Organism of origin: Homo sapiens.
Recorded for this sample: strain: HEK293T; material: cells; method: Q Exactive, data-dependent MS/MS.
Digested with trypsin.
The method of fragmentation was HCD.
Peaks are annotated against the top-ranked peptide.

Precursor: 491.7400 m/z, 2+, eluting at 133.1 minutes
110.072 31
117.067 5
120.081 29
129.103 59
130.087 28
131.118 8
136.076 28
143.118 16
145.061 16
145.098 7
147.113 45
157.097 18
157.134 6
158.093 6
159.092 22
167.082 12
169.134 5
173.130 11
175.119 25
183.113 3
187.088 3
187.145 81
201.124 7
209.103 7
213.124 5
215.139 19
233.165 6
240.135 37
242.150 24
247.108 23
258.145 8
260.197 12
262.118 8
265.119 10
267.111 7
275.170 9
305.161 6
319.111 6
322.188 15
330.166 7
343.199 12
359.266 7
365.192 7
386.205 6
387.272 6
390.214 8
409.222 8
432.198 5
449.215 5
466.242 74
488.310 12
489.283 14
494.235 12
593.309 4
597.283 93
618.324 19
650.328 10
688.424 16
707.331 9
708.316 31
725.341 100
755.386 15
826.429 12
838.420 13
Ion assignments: 175.12 is y1 +R, 322.19 is y2 +F, 409.22 is y3 +S, 466.24 is y4 +G, 597.28 is y5 +M, 725.34 is y6 +Q, 838.42 is y7 +I, 145.06 is b1 +[Carbamyl]-T, 258.15 is b2 +I, 386.21 is b3 +Q, 158.09 is y1-NH3, 305.16 is y2-NH3, 449.22 is y4-NH3, 707.33 is y6-H2O, 708.32 is y6-NH3, 240.14 is b2-H2O, 117.07 is a1, 242.15 is int IQ, 120.08 is immonium F
Likeliest peptide: [Carbamyl]-TIQMGSFR (highly likely)
Formula: C41H67N13O13S
Calculated mass: 981.4702 Da
Precursor error: -4.8 ppm
Intensity explained: 43%
Bond coverage: 7 of 7
From protein: Protein canopy homolog 2 (CNPY2, Q9Y2B0)
Residues whose order the peaks leave open: none